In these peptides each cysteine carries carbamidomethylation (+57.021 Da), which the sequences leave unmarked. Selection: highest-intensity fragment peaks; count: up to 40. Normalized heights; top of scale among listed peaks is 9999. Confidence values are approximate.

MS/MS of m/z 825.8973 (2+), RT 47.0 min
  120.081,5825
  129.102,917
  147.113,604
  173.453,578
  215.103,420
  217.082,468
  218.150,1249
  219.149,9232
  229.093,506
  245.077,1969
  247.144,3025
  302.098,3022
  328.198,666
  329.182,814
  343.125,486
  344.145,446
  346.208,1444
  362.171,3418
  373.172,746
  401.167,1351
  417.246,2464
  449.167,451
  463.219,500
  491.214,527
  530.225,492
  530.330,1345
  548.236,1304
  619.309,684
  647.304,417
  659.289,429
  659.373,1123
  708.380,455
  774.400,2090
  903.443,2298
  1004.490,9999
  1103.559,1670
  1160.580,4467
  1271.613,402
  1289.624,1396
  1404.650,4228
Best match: FVDEGVTEDELAQAK - secure, 99%
Molecular formula: C71H111N17O28
Monoisotopic mass: 1649.7784 Da
Mass error: +1.0 ppm
Explained intensity: 95%
Fragment assignments:
1004.49	y9
219.15	a2
120.08	F immonium
1160.58	y11
1404.65	y13
362.17	b3
247.14	b2
302.10	internal DEG
417.25	y4
903.44	y8
774.40	y7
245.08	internal DE
1103.56	y10
346.21	y3
1289.62	y12
401.17	internal VDEG
530.33	y5
548.24	b5
218.15	y2
659.37	y6
129.10	y1-H2O
329.18	y3-NH3
619.31	a6
328.20	y3-H2O
147.11	y1
491.21	b4
463.22	a4
530.23	b5-H2O
217.08	internal DE-CO
344.15	internal VDE
215.10	internal VD
647.30	b6
1271.61	y12-H2O

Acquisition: The study's record names Sulfurospirillum multivorans and Sulfurospirillum cavolei NBRC 109482. Sample conditions: material: cells; extract: crude extract, short SDS gel cleanup. Peptides were produced with trypsin as the protease. Instrument: Orbitrap Fusion, HCD.